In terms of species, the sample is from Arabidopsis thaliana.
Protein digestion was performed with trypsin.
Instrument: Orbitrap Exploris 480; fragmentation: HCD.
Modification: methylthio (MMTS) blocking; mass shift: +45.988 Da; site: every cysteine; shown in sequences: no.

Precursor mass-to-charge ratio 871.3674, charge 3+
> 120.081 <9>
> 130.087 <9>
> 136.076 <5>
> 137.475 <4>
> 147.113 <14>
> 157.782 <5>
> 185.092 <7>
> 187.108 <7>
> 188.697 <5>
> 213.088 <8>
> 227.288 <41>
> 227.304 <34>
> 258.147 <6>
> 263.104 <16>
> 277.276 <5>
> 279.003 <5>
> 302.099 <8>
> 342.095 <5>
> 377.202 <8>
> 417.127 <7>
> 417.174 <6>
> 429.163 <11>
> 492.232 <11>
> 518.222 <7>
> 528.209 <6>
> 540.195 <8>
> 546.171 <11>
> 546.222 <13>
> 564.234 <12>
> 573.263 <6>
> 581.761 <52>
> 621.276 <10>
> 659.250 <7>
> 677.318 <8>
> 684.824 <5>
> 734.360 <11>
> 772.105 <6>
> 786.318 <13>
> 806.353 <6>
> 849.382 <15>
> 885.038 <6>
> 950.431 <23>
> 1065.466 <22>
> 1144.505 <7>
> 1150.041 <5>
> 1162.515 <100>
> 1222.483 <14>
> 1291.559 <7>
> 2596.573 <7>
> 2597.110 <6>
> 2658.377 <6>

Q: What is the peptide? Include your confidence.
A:
1. FDATEIEDDADVEPDTDLEDTEK (prob. 99%)

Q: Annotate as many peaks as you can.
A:
immonium F 120.081
y1-NH3 130.087
y1 147.113
internal-PD-CO 185.092
internal-PD 213.088
y2-H2O 258.147
b2 263.104
internal-DDA 302.099
y3 377.202
internal-DDAD 417.127
b4-H2O 417.174
internal-PDTD 429.163
y4 492.232
b5-H2O 546.222
b5 564.234
y10 2+ 581.761
y5 621.276
b6 677.318
y6 734.360
b7 806.353
y7 849.382
y8 950.431
y9 1065.466
y10-H2O 1144.505
y10 1162.515
b11 1222.483
y11 1291.559

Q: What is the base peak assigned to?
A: For m/z 1162.515, the assignment is y10: the last 10 residues (PDTDLEDTEK), charge 1+.

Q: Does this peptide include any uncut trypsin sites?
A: Zero missed sites.